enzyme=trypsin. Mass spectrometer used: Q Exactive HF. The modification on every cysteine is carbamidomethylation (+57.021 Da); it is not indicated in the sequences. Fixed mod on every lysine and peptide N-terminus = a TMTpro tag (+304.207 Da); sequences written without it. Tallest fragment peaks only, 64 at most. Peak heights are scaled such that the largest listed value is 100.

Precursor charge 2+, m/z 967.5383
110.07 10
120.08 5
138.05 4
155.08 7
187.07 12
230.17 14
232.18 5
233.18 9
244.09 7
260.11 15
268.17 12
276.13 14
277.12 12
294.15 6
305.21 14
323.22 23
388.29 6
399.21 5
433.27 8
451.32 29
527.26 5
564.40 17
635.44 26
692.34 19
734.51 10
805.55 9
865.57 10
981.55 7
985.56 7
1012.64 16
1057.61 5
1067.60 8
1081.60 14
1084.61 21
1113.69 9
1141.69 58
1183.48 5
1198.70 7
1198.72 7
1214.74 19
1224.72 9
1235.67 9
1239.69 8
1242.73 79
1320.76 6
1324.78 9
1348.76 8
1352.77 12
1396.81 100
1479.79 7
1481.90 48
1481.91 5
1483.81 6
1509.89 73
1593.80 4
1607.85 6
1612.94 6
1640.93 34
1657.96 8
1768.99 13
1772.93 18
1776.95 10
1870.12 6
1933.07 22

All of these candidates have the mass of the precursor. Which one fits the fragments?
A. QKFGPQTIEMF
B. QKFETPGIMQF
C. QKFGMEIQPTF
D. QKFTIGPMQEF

Answer: B (QKFETPGIMQF). Counting the matched b and y ions gives 4 for A, 11 for B, 4 for C and 5 for D.

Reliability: almost certain, 99%
Interpreted peaks: 120.08 Imm-F; 155.08 int. PG; 260.11 int. MQ; 268.17 int. PGI; 276.13 y2-H2O; 277.12 y2-NH3; 294.15 y2; 305.21 whole tag; 399.21 int. PGIM; 433.27 b1; 527.26 int. PGIMQ; 692.34 y6; 865.57 b2; 1012.64 b3; 1113.69 a4; 1141.69 b4; 1214.74 a5; 1224.72 b5-H2O; 1242.73 b5; 1396.81 b7; 1481.90 a8; 1483.81 y10-H2O; 1509.89 b8; 1612.94 a9; 1640.93 b9; 1768.99 b10